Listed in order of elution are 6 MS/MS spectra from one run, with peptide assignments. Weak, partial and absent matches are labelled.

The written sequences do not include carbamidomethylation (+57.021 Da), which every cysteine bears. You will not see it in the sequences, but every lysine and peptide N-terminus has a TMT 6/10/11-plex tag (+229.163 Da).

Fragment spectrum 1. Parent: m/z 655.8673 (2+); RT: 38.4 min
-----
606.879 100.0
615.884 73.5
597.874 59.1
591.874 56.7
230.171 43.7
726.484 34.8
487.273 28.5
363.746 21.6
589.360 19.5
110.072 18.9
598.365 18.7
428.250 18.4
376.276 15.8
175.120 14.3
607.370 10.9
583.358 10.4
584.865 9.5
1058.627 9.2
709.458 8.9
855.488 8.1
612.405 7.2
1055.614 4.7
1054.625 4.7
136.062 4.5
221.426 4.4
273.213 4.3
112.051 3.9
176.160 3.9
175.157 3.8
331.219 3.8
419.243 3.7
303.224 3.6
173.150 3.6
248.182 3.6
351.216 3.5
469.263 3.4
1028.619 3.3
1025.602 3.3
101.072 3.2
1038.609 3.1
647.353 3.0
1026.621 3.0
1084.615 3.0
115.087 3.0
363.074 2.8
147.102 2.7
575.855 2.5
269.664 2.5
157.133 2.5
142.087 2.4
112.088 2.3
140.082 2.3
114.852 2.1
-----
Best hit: no peptide assigned

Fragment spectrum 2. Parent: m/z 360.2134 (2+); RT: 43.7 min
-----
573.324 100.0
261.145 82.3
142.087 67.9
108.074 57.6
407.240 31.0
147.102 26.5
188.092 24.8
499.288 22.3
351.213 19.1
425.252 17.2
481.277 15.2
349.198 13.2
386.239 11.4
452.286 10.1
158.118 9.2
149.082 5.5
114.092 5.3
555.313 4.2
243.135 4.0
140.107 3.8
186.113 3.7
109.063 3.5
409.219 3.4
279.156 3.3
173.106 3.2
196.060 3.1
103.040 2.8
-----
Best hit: unknown

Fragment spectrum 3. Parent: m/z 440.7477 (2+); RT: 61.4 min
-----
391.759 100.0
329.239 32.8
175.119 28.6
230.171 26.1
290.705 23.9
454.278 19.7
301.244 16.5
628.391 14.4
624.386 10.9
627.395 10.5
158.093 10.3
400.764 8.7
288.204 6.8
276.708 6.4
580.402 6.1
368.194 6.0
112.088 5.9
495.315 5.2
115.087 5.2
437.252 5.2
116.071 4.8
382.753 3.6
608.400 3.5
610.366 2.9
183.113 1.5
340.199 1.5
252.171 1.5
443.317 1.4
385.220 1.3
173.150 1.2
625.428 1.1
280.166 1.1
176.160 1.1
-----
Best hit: unassigned

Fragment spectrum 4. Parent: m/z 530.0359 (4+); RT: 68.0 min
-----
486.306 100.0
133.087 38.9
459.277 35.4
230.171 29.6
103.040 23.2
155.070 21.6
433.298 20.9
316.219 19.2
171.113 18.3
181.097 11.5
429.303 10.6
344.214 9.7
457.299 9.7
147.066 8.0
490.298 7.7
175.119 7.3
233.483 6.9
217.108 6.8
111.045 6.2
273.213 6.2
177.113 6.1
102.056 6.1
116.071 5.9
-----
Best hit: unassigned

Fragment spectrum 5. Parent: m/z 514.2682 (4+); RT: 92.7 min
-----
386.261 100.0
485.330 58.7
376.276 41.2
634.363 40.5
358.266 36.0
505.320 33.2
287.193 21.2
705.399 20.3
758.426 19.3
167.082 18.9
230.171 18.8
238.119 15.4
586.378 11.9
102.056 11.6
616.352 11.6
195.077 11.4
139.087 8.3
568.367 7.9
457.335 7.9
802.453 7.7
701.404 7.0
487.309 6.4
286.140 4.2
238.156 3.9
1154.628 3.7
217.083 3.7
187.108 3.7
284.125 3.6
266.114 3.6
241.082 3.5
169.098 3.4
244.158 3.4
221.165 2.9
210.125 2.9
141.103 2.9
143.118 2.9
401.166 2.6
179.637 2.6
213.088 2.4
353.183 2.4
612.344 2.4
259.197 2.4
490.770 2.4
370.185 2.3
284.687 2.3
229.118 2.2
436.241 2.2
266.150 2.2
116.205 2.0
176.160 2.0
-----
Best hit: no peptide assigned

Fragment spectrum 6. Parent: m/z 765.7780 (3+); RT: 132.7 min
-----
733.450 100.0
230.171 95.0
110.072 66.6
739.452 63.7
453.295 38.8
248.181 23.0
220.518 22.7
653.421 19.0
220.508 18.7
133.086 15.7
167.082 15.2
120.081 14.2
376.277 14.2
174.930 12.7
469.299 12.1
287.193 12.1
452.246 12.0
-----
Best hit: no reliable match

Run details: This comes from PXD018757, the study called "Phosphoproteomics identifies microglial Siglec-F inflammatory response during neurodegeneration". This sample is of Mus musculus origin. Experimental condition: method: TMT labelled, phosphopeptide enrichment, LC-MS/MS. Enzyme used for proteolysis: trypsin. Which fragmentation method? HCD.